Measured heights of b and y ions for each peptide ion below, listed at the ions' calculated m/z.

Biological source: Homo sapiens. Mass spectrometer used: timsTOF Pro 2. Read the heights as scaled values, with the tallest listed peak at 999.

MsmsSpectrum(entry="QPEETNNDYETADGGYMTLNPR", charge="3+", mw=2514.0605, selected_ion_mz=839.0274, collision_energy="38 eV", peakList={272.172: (207, "y(2)"), 355.161: (89, "b(3)"), 386.215: (169, "y(3)"), 499.299: (206, "y(4)"), 585.251: (75, "b(5)"), 597.782: (132, "y(11)^2+"), 600.346: (999, "y(5)"), 699.294: (76, "b(6)"), 712.827: (111, "y(13)^2+"), 731.387: (524, "y(6)"), 813.337: (36, "b(7)"), 894.450: (80, "y(7)"), 928.364: (99, "b(8)"), 951.472: (41, "y(8)"), 965.915: (83, "y(17)^2+"), 1008.493: (221, "y(9)"), 1080.961: (72, "y(19)^2+"), 1091.428: (90, "b(9)"), 1123.520: (182, "y(10)"), 1194.557: (52, "y(11)"), 1220.470: (68, "b(10)"), 1295.605: (85, "y(12)"), 1321.518: (13, "b(11)"), 1424.647: (23, "y(13)"), 1587.711: (28, "y(14)")})

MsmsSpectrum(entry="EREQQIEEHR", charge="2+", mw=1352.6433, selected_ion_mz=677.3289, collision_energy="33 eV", peakList={312.178: (999, "y(2)"), 415.194: (517, "b(3)"), 441.220: (713, "y(3)"), 570.263: (314, "y(4)"), 671.311: (573, "b(5)"), 683.347: (559, "y(5)"), 811.406: (161, "y(6)"), 913.437: (552, "b(7)"), 939.464: (517, "y(7)"), 1042.480: (342, "b(8)"), 1179.539: (489, "b(9)")})

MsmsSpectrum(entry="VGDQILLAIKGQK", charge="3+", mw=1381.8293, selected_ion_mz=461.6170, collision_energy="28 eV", peakList={332.193: (232, "y(3)"), 460.288: (357, "y(4)"), 513.267: (437, "b(5)"), 556.364: (999, "y(10)^2+"), 573.372: (291, "y(5)"), 644.409: (397, "y(6)"), 757.493: (423, "y(7)"), 870.577: (304, "y(8)"), 983.661: (364, "y(9)")})

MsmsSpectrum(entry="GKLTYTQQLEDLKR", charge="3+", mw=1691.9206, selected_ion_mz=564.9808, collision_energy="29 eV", peakList={299.208: (144, "b(3)"), 303.214: (366, "y(2)"), 330.687: (229, "y(5)^2+"), 387.229: (496, "y(6)^2+"), 396.716: (270, "b(7)^2+"), 400.255: (166, "b(4)"), 416.298: (992, "y(3)"), 531.325: (825, "y(4)"), 563.319: (148, "b(5)"), 565.812: (396, "y(9)^2+"), 647.344: (322, "y(10)^2+"), 660.367: (999, "y(5)"), 664.366: (252, "b(6)"), 697.867: (414, "y(11)^2+"), 754.409: (100, "y(12)^2+"), 773.452: (833, "y(6)"), 792.425: (314, "b(7)"), 901.510: (544, "y(7)"), 920.484: (414, "b(8)"), 1029.569: (666, "y(8)"), 1033.568: (163, "b(9)"), 1130.616: (329, "y(9)"), 1277.637: (133, "b(11)"), 1293.680: (185, "y(10)")})

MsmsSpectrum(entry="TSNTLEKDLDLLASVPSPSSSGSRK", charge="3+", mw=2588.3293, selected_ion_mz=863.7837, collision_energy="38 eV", peakList={403.212: (890, "y(8)^2+"), 446.728: (543, "y(9)^2+"), 495.254: (840, "y(10)^2+"), 517.262: (999, "b(5)"), 544.788: (478, "y(11)^2+"), 559.272: (282, "b(10)^2+"), 588.304: (825, "y(12)^2+"), 615.814: (652, "b(11)^2+"), 621.331: (384, "y(6)"), 623.823: (622, "y(13)^2+"), 646.304: (239, "b(6)"), 672.356: (644, "b(12)^2+"), 707.875: (528, "b(13)^2+"), 708.363: (405, "y(7)"), 751.391: (659, "b(14)^2+"), 805.416: (311, "y(8)"), 892.448: (326, "y(9)"), 989.501: (492, "y(10)"), 1037.045: (355, "y(20)^2+"), 1088.569: (384, "y(11)"), 1117.537: (304, "b(10)"), 1175.601: (290, "y(12)"), 1230.621: (159, "b(11)"), 1414.742: (427, "b(13)"), 1501.774: (355, "b(14)")})

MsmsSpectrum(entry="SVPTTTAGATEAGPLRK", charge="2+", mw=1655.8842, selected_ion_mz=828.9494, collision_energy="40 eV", peakList={284.160: (438, "b(3)"), 303.214: (554, "y(2)"), 385.208: (999, "b(4)"), 570.372: (292, "y(5)"), 641.409: (314, "y(6)"), 658.341: (372, "b(7)"), 770.452: (153, "y(7)"), 871.500: (241, "y(8)"), 887.447: (744, "b(10)"), 942.537: (80, "y(9)"), 999.558: (379, "y(10)"), 1070.595: (547, "y(11)"), 1171.643: (306, "y(12)"), 1272.691: (182, "y(13)"), 1373.738: (525, "y(14)"), 1470.791: (532, "y(15)")})

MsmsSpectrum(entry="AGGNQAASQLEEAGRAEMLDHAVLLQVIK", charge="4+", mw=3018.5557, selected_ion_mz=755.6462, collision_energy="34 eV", peakList={300.130: (439, "b(4)"), 359.265: (554, "y(3)"), 428.189: (486, "b(5)"), 499.226: (162, "b(6)"), 510.832: (506, "y(9)^2+"), 570.263: (230, "b(7)"), 600.408: (351, "y(5)"), 657.295: (317, "b(8)"), 690.408: (587, "y(12)^2+"), 713.492: (452, "y(6)"), 785.354: (554, "b(9)"), 812.560: (412, "y(7)"), 820.885: (412, "b(17)^2+"), 883.598: (364, "y(8)"), 932.527: (999, "y(17)^2+"), 997.049: (466, "y(18)^2+"), 1000.461: (344, "b(20)^2+"), 1020.656: (378, "y(9)"), 1061.570: (425, "y(19)^2+"), 1182.141: (385, "y(21)^2+")})

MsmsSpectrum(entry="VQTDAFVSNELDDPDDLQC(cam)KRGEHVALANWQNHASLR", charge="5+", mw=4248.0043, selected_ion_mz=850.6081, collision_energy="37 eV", peakList={288.203: (569, "y(2)"), 292.169: (871, "y(5)^2+"), 329.182: (546, "b(3)"), 375.235: (743, "y(3)"), 444.209: (941, "b(4)"), 446.272: (616, "y(4)"), 506.260: (871, "y(8)^2+"), 515.246: (325, "b(5)"), 563.281: (813, "y(9)^2+"), 583.331: (639, "y(5)"), 662.314: (604, "b(6)"), 690.860: (999, "y(12)^2+"), 697.374: (825, "y(6)"), 761.383: (441, "b(7)"), 825.433: (859, "y(7)"), 848.415: (430, "b(8)"), 873.445: (244, "y(15)^2+"), 901.956: (929, "y(16)^2+"), 962.458: (639, "b(9)"), 980.006: (337, "y(17)^2+"), 1011.512: (767, "y(8)"), 1091.500: (337, "b(10)"), 1124.069: (685, "y(19)^2+"), 1125.555: (743, "y(9)"), 1196.592: (929, "y(10)"), 1244.641: (488, "y(21)^2+"), 1309.676: (674, "y(11)"), 1317.093: (116, "b(23)^2+"), 1319.611: (476, "b(12)"), 1380.713: (662, "y(12)"), 1579.763: (407, "y(27)^2+")})

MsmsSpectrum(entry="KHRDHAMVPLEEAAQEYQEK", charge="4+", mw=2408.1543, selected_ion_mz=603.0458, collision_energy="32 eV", peakList={373.196: (166, "b(6)^2+"), 404.214: (111, "y(3)"), 422.262: (158, "b(3)"), 438.716: (307, "b(7)^2+"), 488.251: (999, "b(8)^2+"), 536.777: (137, "b(9)^2+"), 537.289: (243, "b(4)"), 567.277: (196, "y(4)"), 593.319: (346, "b(10)^2+"), 657.840: (363, "b(11)^2+"), 674.348: (324, "b(5)"), 696.320: (196, "y(5)"), 722.362: (184, "b(12)^2+"), 745.385: (111, "b(6)"), 757.880: (303, "b(13)^2+"), 793.399: (427, "b(14)^2+"), 824.378: (192, "y(6)"), 876.426: (85, "b(7)"), 895.416: (158, "y(7)"), 921.949: (470, "b(16)^2+"), 966.453: (205, "y(8)"), 975.494: (418, "b(8)"), 1185.631: (85, "b(10)")})

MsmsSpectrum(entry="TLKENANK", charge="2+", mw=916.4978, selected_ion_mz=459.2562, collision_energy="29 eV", peakList={446.236: (175, "y(4)"), 472.277: (79, "b(4)"), 575.278: (713, "y(5)"), 586.320: (89, "b(5)"), 703.373: (999, "y(6)"), 771.400: (53, "b(7)"), 816.457: (62, "y(7)")})

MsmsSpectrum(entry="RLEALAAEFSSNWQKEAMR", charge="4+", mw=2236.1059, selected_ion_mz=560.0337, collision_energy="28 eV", peakList={270.192: (176, "b(2)"), 306.159: (197, "y(2)"), 327.700: (347, "b(6)^2+"), 377.197: (658, "y(3)"), 399.235: (368, "b(3)"), 470.272: (414, "b(4)"), 506.239: (393, "y(4)"), 531.761: (269, "y(8)^2+"), 575.277: (569, "y(9)^2+"), 583.356: (368, "b(5)"), 618.793: (637, "y(10)^2+"), 634.334: (466, "y(5)"), 654.393: (492, "b(6)"), 692.327: (999, "y(11)^2+"), 725.430: (606, "b(7)"), 756.849: (310, "y(12)^2+"), 762.393: (378, "y(6)"), 792.367: (295, "y(13)^2+"), 827.886: (259, "y(14)^2+"), 854.473: (579, "b(8)"), 948.472: (191, "y(7)"), 1149.547: (471, "y(9)"), 1236.579: (52, "y(10)"), 1383.647: (248, "y(11)")})

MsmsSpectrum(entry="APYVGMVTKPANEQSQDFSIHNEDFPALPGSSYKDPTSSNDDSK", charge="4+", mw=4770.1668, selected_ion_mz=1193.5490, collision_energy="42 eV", peakList={234.145: (844, "y(2)"), 488.250: (586, "b(5)"), 718.359: (396, "b(7)"), 752.306: (396, "y(7)"), 819.407: (999, "b(8)"), 842.868: (680, "y(16)^2+"), 950.406: (267, "y(9)"), 983.455: (542, "y(19)^2+"), 1056.990: (474, "y(20)^2+"), 1151.052: (810, "b(21)^2+"), 1193.528: (904, "y(11)"), 1544.229: (474, "b(28)^2+")})

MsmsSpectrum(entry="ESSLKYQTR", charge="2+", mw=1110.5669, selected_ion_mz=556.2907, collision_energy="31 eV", peakList={217.082: (830, "b(2)"), 276.167: (730, "y(2)"), 304.114: (346, "b(3)"), 404.225: (538, "y(3)"), 567.289: (999, "y(4)"), 695.383: (953, "y(5)"), 808.468: (515, "y(6)"), 895.500: (438, "y(7)"), 982.532: (300, "y(8)")})

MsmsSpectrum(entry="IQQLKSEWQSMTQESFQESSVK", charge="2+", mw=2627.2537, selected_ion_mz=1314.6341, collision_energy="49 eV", peakList={370.208: (999, "b(3)"), 483.293: (470, "b(4)"), 677.346: (858, "y(6)"), 824.415: (740, "y(7)"), 827.462: (411, "b(7)"), 1040.490: (540, "y(9)"), 1269.596: (870, "y(11)"), 1487.668: (447, "y(13)")})